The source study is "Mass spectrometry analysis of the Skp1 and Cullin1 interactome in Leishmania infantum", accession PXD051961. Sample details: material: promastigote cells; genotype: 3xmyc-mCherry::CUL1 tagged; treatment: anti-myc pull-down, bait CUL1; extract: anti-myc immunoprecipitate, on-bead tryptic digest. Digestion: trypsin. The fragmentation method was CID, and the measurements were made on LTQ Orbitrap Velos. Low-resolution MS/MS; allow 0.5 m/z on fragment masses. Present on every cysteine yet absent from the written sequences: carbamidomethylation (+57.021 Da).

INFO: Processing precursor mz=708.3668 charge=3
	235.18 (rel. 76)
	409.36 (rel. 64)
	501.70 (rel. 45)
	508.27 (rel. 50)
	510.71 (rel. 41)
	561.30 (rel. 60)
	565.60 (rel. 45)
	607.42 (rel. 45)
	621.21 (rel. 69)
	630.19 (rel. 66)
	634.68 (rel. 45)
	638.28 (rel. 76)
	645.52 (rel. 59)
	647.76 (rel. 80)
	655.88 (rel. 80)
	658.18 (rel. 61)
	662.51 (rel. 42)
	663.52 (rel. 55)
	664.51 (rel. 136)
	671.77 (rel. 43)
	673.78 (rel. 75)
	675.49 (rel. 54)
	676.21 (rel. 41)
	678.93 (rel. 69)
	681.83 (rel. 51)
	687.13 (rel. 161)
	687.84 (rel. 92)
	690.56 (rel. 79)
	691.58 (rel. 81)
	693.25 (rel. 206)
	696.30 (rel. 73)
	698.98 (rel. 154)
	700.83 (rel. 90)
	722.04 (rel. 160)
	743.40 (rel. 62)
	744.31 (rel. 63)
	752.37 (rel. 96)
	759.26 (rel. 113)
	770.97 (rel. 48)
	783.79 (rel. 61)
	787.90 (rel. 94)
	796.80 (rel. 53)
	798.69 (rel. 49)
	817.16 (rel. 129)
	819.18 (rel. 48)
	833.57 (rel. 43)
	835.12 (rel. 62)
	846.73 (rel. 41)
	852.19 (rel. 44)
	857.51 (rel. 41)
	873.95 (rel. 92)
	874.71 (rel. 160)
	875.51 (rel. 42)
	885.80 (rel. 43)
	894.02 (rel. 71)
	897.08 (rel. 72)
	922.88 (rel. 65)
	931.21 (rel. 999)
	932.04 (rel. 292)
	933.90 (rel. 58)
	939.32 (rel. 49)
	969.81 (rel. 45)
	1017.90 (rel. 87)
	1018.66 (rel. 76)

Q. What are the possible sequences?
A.
1. VYNNFNMYLTLLEVPHR [99%]

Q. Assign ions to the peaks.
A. 235.18 a2, 409.36 y3, 508.27 y4, 638.28 b5, 743.40 y12²⁺, 752.37 b6, 817.16 y13²⁺, 873.95 y14²⁺, 931.21 y15²⁺

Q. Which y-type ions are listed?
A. y3, y4, y12, y13, y14 and y15.

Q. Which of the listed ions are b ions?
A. b5 and b6.

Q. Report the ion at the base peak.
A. Identity of m/z 931.21: y15²⁺ - the last 15 residues (NNFNMYLTLLEVPHR), charge 2+.